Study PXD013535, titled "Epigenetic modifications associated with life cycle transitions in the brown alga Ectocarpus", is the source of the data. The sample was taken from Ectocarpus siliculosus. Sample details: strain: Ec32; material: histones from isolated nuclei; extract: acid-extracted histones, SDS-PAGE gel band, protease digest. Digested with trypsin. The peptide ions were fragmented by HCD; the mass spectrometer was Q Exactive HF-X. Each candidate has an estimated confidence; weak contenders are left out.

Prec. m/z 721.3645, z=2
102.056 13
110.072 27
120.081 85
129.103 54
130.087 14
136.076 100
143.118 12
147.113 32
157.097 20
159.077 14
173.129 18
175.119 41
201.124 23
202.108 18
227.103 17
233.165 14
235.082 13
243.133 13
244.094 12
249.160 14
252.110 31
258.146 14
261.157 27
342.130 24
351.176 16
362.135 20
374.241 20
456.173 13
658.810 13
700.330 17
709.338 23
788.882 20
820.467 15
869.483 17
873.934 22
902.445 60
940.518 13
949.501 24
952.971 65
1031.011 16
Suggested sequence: ESYLEEGFILNK
P(correct): 90%
Modified residues: none
Error: +0.5 ppm
Cleavages seen: 5 of 11
Species: Ectocarpus siliculosus
Observed mass: 1440.714 Da
Residues the ladder does not order: E1-L4, E6-I9
Peak assignments: 147.113 y1 +K | 261.157 y2 +N | 374.241 y3 +L | 820.467 y7 | 949.501 y8 +E | 129.103 y1-H2O | 130.087 y1-NH3 | 362.135 b3-H2O | 102.056 a1 | 120.081 imm F | 136.076 imm Y